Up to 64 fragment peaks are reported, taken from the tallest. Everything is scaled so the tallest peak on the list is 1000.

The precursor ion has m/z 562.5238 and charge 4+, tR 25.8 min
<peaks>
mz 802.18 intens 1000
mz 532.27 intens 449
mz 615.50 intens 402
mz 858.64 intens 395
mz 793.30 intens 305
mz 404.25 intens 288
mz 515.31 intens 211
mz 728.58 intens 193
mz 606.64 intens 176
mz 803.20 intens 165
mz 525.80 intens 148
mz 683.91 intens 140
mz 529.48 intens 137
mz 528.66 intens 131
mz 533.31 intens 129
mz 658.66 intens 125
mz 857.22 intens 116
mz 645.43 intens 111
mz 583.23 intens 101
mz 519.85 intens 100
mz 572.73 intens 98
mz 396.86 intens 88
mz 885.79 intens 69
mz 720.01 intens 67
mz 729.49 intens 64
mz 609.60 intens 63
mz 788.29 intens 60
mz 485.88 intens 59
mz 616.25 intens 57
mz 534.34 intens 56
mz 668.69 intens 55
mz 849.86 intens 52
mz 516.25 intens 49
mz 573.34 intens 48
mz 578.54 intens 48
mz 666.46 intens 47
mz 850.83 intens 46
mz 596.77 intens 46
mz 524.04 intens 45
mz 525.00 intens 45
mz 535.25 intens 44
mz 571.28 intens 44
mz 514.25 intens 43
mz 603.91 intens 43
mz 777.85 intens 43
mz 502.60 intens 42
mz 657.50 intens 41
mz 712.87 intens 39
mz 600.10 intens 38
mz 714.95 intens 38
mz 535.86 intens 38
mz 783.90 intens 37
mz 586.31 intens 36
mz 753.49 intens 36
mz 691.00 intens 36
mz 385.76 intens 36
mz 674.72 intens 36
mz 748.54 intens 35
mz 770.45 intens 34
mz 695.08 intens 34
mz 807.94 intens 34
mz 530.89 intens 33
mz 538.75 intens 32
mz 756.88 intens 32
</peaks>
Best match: C[Pyro-carbamidomethyl]TTNKLSEKHEGSFIQGAEK (favoured, 65%)
Precursor neutral mass: 2246.066 Da
Peak labels: 396.86 [y7++], 404.25 [y4], 515.31 [y5-NH3], 516.25 [y5-NH3 M+1], 532.27 [y5], 572.73 [b15+++], 615.50 [b16+++], 645.43 [y6], 728.58 [b13++], 788.29 [b7], 802.18 [b14++], 858.64 [b15++]

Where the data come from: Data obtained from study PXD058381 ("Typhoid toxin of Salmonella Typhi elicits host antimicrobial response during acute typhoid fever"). This one is from Homo sapiens. Proteolysis: trypsin. Fragment spectra were generated by CID and measured on LTQ Orbitrap Elite. Fragment masses are of low resolution, good to about 0.5 m/z.